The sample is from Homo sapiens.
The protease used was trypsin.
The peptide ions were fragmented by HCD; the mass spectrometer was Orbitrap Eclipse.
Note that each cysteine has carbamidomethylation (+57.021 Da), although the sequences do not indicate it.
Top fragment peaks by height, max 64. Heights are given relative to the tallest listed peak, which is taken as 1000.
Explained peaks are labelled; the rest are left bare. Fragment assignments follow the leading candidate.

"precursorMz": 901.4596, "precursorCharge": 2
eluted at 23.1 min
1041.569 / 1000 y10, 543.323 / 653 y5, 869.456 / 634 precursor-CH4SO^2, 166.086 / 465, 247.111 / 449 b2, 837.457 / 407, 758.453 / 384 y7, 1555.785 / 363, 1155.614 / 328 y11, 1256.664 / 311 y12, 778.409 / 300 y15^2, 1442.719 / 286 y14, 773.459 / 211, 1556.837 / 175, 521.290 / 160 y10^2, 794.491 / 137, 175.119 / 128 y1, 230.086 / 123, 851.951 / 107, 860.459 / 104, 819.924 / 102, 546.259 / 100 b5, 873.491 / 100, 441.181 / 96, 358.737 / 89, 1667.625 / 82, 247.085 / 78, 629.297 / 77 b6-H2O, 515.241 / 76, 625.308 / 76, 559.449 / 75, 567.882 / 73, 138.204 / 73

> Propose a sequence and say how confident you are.
VM(ox)LGETNPADSKPGTIR [0.99]

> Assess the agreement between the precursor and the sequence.
The error is +0.4 ppm, given a calculated m/z of 901.4593.

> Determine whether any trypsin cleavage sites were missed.
Count: 0.

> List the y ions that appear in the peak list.
y1, y5, y7, y10, y11, y12, y14 and y15.